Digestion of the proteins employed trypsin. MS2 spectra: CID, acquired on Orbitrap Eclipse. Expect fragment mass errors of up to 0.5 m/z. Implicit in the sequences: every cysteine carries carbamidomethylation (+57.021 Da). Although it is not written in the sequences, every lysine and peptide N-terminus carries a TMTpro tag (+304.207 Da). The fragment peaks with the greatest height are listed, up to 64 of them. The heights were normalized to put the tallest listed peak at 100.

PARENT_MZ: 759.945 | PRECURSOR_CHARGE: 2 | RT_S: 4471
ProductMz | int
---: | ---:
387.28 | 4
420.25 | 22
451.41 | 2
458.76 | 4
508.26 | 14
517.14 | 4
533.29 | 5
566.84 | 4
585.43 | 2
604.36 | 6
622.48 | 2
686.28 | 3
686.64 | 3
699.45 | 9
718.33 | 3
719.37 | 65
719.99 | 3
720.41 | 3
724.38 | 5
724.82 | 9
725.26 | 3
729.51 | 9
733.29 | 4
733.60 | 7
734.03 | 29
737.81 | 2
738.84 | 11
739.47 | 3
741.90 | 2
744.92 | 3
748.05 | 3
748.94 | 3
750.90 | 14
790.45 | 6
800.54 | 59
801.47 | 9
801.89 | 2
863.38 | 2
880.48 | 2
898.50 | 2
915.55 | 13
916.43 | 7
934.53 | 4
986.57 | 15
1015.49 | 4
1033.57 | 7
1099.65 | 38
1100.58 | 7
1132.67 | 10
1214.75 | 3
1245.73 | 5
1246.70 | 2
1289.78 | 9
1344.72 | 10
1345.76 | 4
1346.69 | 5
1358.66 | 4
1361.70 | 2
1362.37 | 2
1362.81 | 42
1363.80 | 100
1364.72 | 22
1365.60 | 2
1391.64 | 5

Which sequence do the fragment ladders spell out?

The precursor at m/z 759.945, charge 2+, has a neutral mass of 1517.875 Da.

y series, read from the C-terminus, beginning at water plus a proton (19.018):
y ion 387.28: +368.26 = an unassigned stretch
y ion 585.43: +198.15 = a gap that fits P + T, or V + V (order open)
y ion 729.51: +144.08 = a gap that fits G + S (order open)
y ion 800.54: +71.03 = A
y ion 915.55: +115.01 = D
y ion 986.57: +71.02 = A
y ion 1099.65: +113.08 = L/I
From the end of the y ladder to the whole peptide (MH+): 419.23 = D with the terminal +304.21

b series from the N-terminal end, starting value H+ (1.007):
b1 420.25: +419.24 = D with the terminal +304.21
b2 533.29: +113.04 = L/I
b3 604.36: +71.07 = A
b4 719.37: +115.01 = D
b5 790.45: +71.08 = A
b7 934.53: +144.08 = a gap that fits G + S (order open)
b8 1033.57: +99.04 = V
b9 1132.67: +99.10 = V
b10 1245.73: +113.06 = L/I
b11 1344.72: +98.99 = V
Delta mass, final b ion to full peptide (MH+ minus water): 156.15 = R

The steps fix DLADA<gap 144.08>VVLVR, where a mass stands for residues that they leave open. Leu and Ile weigh the same, so both are written L.

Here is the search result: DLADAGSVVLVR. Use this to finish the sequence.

144.08: GS, 144.053 by calculation
The whole peptide comes to 1517.874 Da, against 1517.875 measured.

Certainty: 99%
Assignments:
387.28,y3
420.25,b1
533.29,b2
585.43,y5
604.36,b3
719.37,b4
729.51,y7
750.90,p-H2O^2
790.45,b5
800.54,y8
801.47,y8 M+1
898.50,y9-NH3
915.55,y9
934.53,b7
986.57,y10
1015.49,b8-H2O
1033.57,b8
1099.65,y11
1100.58,y11 M+1
1132.67,b9
1245.73,b10
1246.70,b10 M+1
1344.72,b11
1345.76,b11 M+1